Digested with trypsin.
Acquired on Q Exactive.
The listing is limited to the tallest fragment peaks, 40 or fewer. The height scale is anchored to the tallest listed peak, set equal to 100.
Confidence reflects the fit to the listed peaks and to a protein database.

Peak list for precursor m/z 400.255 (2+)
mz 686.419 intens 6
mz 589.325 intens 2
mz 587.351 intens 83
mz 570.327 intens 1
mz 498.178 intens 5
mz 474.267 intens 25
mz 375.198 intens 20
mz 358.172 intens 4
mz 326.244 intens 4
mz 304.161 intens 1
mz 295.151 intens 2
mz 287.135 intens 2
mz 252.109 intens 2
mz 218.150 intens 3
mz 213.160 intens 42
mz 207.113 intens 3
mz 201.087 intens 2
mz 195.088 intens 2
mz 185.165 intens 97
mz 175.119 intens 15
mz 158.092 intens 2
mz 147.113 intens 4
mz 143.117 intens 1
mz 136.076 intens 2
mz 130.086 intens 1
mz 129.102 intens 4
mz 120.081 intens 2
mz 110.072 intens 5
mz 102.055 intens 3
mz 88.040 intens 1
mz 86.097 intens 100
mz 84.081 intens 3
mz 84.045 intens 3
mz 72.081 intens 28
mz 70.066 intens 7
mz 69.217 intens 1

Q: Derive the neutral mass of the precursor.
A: Neutral mass = 2 × (m/z − 1.00728) = 798.495 Da.

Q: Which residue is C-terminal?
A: Arginine (R)

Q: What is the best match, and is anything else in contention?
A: LVLVAER
Confidence in the match: 0.99

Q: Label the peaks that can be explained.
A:
mz,ion
86.097,Imm-L/I
185.165,a2
587.351,y5
213.160,b2
72.081,Imm-V
474.267,y4
375.198,y3
175.119,y1
686.419,y6
358.172,y3-NH3
326.244,b3
102.055,Imm-E
84.045,Imm-E-H2O
287.135,y2-NH3
158.092,y1-NH3
201.087,int(AE)
570.327,y5-NH3
304.161,y2